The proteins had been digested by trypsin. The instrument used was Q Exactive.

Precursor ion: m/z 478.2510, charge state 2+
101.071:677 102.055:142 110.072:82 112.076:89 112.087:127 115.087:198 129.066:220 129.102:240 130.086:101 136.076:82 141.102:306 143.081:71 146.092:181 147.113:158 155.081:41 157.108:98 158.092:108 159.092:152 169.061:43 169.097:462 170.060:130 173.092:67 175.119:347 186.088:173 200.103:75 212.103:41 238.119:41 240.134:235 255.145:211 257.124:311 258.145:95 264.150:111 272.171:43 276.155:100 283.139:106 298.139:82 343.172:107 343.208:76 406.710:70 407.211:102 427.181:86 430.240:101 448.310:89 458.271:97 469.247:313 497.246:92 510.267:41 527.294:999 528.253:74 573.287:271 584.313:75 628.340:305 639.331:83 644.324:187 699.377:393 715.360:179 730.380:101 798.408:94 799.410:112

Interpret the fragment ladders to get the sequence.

The neutral mass is 954.487 Da for the 2+ precursor at m/z 478.2510.

The y series is read from the C-terminus and starts from water plus a proton (19.018):
y1 175.119: +156.101 = R
y2 272.171: +97.052 = P
y3 343.208: +71.037 = A
y4 430.240: +87.032 = S
y5 527.294: +97.054 = P
y6 628.340: +101.046 = T
y7 699.377: +71.037 = A
Difference between MH+ and the last y ion: 256.12 = maybe Q + Q

The b ions, taken from the N-terminus, build up from a proton (1.007):
b? 129.066: +128.059 = a gap that may be Q, or A + G (this step gives no order)
b? 257.124: +128.058 = Q

What the steps support is {128.059}QATPSAPR; they leave the rest open.

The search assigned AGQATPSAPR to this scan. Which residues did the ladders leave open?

128.059 Da is AG, whose residues add up to 128.059.
The peptide's calculated mass is 954.488 Da.

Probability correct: 99%
Assigned peaks: 175.119 y1+, 272.171 y2+, 343.208 y3+, 430.240 y4+, 527.294 y5+, 264.150 y5++, 628.340 y6+, 699.377 y7+, 129.066 b2+, 257.124 b3+, 157.108 y1-H2O+, 158.092 y1-NH3+, 255.145 y2-NH3+, 510.267 y5-NH3+, 101.071 a2+, 469.247 parent-H2O++, 141.102 int. AP-CO, 155.081 int. AT-H2O, 169.097 int. AP, 173.092 int. AT, 186.088 int. GQ, 200.103 int. QA, 112.087 immonium R-NH3